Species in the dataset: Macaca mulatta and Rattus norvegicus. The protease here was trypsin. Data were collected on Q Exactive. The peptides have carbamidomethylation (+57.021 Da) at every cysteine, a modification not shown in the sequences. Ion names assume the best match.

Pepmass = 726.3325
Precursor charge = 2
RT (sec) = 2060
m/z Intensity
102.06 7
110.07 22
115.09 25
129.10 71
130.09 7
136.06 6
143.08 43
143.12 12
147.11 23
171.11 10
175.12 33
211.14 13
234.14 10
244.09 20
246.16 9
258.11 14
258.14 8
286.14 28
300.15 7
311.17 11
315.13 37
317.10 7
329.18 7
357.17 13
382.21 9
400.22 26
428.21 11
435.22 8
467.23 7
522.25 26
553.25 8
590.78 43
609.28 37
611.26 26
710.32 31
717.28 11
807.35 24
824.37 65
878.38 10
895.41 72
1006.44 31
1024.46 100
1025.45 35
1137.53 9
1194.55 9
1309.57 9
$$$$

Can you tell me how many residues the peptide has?
Residues: 15.

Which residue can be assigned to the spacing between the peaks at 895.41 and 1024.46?
The separation is 129.05, consistent with glutamate (E) at residue mass 129.04.

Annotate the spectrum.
{"147.11": "y1 +K", "234.14": "y2 +S", "435.22": "y4 +SN", "522.25": "y5 +S", "609.28": "y6 +S", "710.32": "y7 +T", "824.37": "y8 +N", "895.41": "y9 +A", "1024.46": "y10 +E", "1137.53": "y11 +L", "1194.55": "y12 +G", "1309.57": "y13 +N[Deamidated]", "143.08": "b2 +AA", "258.11": "b3 +N[Deamidated]", "315.13": "b4 +G", "428.21": "b5 +L", "129.10": "y1-H2O", "130.09": "y1-NH3", "807.35": "y8-NH3", "878.38": "y9-NH3", "1006.44": "y10-H2O", "611.26": "b7-NH3", "115.09": "a2", "400.22": "a5", "143.12": "int. GL-CO", "171.11": "int. GL", "244.09": "int. AN[Deamidated]G", "286.14": "int. N[Deamidated]GL", "300.15": "int. GLE", "357.17": "int. AN[Deamidated]GL", "102.06": "immonium E"}

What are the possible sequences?
#1 AAN[Deamidated]GLEANTSSSNSK: 0.99

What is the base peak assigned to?
The peak at m/z 1024.46 belongs to y10, i.e. the last 10 residues (EANTSSSNSK), charge 1+.

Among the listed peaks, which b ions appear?
b2, b3, b4 and b5.